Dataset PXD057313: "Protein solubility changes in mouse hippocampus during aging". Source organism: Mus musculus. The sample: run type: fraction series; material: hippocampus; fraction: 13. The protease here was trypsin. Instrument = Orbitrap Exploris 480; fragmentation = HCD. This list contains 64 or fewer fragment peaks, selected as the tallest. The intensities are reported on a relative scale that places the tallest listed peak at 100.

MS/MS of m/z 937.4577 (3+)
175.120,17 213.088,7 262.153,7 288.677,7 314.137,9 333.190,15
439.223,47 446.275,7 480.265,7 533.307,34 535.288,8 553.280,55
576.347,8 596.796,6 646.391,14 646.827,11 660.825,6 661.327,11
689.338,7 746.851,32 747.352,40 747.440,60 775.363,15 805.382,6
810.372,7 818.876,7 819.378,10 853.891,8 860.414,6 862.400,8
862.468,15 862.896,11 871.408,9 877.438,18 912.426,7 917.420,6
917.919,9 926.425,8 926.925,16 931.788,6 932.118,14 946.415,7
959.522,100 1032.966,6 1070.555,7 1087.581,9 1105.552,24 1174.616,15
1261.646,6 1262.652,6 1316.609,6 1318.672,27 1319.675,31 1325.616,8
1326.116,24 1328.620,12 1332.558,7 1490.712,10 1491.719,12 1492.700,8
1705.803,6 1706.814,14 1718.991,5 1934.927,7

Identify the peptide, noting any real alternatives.
[TMTpro]-RDGEDLDSQGDGSSQPDTISIASR
Assignment confidence: almost certain, 99%
Could also be: -

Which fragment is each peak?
{"175.120": "y1+", "213.088": "internal-PD", "262.153": "y2+", "288.677": "b2++", "314.137": "internal-PDT", "333.190": "y3+", "439.223": "b5++", "446.275": "y4+", "480.265": "y9++", "533.307": "y5+", "535.288": "y10-H2O++", "553.280": "b7++", "576.347": "b2+", "596.796": "b8++", "646.391": "y6+", "660.825": "b9++", "689.338": "b10++", "746.851": "b11++", "747.352": "b11++ 13C", "747.440": "y7+", "775.363": "b12++", "810.372": "b13-NH3++", "818.876": "b13++", "819.378": "b13++ 13C", "860.414": "b5-NH3+", "862.400": "b14++", "862.468": "y8+", "862.896": "b14++ 13C", "877.438": "b5+", "917.420": "b15-H2O++", "917.919": "b15-NH3++", "926.425": "b15++", "926.925": "b15++ 13C", "931.788": "precursor-NH3+++", "932.118": "precursor-NH3+++ 13C", "959.522": "y9+", "1070.555": "y10-NH3+", "1087.581": "y10+", "1105.552": "b7+", "1174.616": "y11+", "1261.646": "y12+", "1262.652": "y12+ 13C", "1318.672": "y13+", "1319.675": "y13+ 13C", "1490.712": "y15+", "1491.719": "y15+ 13C", "1492.700": "b11+", "1705.803": "y17+"}

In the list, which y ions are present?
y1, y2, y3, y4, y5, y6, y7, y8, y9, y10, y11, y12, y13, y15 and y17.

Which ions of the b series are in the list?
b2, b5, b7, b8, b9, b10, b11, b12, b13, b14 and b15.

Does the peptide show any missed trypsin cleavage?
1 missed: after R1.